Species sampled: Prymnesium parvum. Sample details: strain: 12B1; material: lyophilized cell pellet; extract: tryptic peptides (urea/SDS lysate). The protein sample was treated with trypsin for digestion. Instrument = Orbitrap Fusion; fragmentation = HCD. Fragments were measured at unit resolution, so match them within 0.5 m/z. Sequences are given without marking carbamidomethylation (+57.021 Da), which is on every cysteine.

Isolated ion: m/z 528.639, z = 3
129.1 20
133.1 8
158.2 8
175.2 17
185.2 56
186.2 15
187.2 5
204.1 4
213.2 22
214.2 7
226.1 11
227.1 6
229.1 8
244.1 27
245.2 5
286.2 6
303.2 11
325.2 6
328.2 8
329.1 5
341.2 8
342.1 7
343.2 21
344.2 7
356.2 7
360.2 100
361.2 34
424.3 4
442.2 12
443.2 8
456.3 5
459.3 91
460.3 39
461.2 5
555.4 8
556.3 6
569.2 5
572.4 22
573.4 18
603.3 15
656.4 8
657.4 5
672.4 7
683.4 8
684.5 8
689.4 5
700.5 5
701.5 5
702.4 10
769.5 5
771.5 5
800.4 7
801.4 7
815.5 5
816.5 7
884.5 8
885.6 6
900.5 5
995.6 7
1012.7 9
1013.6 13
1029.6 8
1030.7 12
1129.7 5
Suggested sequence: IVDKVTIDQLVGGAR 99%
Calculated monoisotopic mass: 1582.9043 Da
Source protein: Citrate synthase (AB1Y20_017497, A0AB34JKF2)
Location: 60-74
Protein's organism: Prymnesium parvum
Observed mass: 1582.895 Da
Order taken from the database: I1-V2, G13-A14
Annotation:
* 360.2 = y4
* 459.3 = y5
* 185.2 = a2
* 460.3 = y5 isotope
* 361.2 = y4 isotope
* 572.4 = y6
* 213.2 = b2
* 343.2 = y4-NH3
* 175.2 = y1
* 442.2 = y5-NH3
* 303.2 = y3
* 1012.7 = b9
* 656.4 = b6
* 555.4 = b5
* 1029.6 = y10
* 328.2 = b3
* 158.2 = y1-NH3
* 683.4 = y7-NH3
* 884.5 = b8
* 995.6 = b9-NH3
* 286.2 = y3-NH3
* 456.3 = b4
* 815.5 = y8
* 769.5 = b7
* 700.5 = y7